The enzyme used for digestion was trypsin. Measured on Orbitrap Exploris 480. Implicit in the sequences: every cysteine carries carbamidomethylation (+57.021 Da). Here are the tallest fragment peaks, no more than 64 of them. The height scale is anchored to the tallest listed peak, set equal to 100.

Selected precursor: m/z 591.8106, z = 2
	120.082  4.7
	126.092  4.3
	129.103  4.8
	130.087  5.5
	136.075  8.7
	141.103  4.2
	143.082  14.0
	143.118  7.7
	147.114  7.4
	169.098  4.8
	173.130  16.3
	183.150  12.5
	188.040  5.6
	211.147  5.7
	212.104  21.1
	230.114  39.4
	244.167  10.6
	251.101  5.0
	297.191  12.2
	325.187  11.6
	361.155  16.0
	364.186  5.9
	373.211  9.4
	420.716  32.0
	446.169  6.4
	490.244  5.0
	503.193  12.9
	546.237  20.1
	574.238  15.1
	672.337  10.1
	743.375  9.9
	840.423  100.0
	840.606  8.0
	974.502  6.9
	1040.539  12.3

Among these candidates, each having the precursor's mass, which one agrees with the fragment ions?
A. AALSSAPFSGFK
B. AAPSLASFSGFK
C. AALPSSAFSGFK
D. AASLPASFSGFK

D.

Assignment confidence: secure, 99%
Peak labels:
147.114,y1 +K
672.337,y6
743.375,y7 +A
840.423,y8 +P
420.716,y8 2+
1040.539,y10 +SL
143.082,b2 +AA
230.114,b3 +S
129.103,y1-H2O
130.087,y1-NH3
212.104,b3-H2O
325.187,b4-H2O
141.103,PA-CO internal
169.098,PA internal
120.082,imm F